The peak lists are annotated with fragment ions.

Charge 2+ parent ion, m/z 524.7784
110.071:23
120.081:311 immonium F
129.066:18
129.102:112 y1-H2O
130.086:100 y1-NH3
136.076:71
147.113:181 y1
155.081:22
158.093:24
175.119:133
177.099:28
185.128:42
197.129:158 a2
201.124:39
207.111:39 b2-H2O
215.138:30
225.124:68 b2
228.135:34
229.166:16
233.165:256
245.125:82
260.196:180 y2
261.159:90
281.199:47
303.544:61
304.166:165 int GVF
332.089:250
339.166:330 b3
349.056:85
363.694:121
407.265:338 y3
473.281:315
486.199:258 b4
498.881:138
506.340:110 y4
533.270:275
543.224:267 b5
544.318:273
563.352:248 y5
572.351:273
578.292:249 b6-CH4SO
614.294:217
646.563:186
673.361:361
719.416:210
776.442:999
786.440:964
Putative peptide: [Gln->pyro-Glu]-QLNM[Oxidation]GVFLK (near certain)
Explained intensity: 35%; Bonds covered: 7 of 8; Neutral mass: 1047.542 Da; Stretches of unproven order: Q1-L2

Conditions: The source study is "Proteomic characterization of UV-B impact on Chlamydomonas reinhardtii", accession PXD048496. Sample organism: Chlamydomonas reinhardtii. Conditions of this sample: material: cells, membrane-enriched pellet; treatment: UV-B; time: 16 h; medium: High Salt Medium. Cleaved with trypsin. Instrument: Q Exactive HF.